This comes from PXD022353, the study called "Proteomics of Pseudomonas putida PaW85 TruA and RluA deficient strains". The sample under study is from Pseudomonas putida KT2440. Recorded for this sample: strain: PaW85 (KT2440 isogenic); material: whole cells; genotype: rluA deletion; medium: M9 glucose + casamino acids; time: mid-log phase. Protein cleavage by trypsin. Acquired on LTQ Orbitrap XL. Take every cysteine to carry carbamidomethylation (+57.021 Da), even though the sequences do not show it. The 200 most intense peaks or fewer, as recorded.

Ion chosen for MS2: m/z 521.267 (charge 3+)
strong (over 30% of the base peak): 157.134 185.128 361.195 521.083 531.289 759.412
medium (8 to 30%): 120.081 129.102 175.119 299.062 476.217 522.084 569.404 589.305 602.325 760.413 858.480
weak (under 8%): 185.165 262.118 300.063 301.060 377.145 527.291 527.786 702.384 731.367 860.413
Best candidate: NFDVLIEEAGLADR (confident)
Molecular formula: C68H108N18O24; Calculated mass: 1560.7784 Da; Intensity explained: 27%; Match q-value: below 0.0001; Protein: Alkyl hydroperoxide reductase C (ahpC, Q88K52); Protein positions: 107-120; Organism: Pseudomonas putida; Measured neutral mass: 1560.779 Da; Order not shown by the fragments: N1-F2, G10-D13
Ions assigned:
* 175.119 = y1
* 531.289 = y5
* 602.325 = y6
* 731.367 = y7
* 860.413 = y8
* 262.118 = b2
* 377.145 = b3
* 476.217 = b4
* 589.305 = b5
* 702.384 = b6
* 120.081 = immonium F